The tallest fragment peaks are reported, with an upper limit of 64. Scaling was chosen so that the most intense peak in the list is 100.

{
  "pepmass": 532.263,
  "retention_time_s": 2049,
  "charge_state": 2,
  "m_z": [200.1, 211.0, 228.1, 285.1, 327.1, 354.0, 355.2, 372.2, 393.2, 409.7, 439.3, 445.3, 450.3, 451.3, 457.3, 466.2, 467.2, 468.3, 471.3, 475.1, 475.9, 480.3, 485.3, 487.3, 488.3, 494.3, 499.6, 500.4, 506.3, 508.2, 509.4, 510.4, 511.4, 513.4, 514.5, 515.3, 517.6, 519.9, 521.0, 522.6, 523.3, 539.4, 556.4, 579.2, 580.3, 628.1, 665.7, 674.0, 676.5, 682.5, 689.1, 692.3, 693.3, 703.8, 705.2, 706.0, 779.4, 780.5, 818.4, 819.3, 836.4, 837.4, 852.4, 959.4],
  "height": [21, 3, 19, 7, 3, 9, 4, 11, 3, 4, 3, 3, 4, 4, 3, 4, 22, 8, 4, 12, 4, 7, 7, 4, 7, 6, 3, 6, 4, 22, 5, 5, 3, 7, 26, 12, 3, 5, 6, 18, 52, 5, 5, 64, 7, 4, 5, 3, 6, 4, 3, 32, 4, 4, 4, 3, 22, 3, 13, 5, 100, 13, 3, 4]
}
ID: NLGSIADM[+15.9949]AR
Probability: 99%
Modifications: oxidation on M8
Formula: C42H74N14O16S
Monoisotopic mass: 1062.5128 Da
Matched intensity: 68%
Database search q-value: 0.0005
Neutral mass: 1062.511 Da
Order not fixed by the main ion series: A9-R10
Fragment matches: 393.2: y3, 508.2: y4, 579.2: y5, 692.3: y6, 779.4: y7, 836.4: y8, 475.1: y9(2+), 228.1: b2, 285.1: b3, 372.2: b4, 485.3: b5, 556.4: b6, 818.4: b8, 211.0: b2-17, 354.0: b4-18, 467.2: b5-18, 539.4: b6-17, 200.1: a2, 457.3: a5, 523.3: precursor-18(2+), 509.4: y4 isotope, 580.3: y5 isotope, 693.3: y6 isotope, 780.5: y7 isotope, 837.4: y8 isotope

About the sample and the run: The peptides come from proteins digested with trypsin. Tandem mass spectra were obtained on LTQ Orbitrap Velos by means of CID fragmentation. Low-resolution MS/MS; allow 0.5 m/z on fragment masses.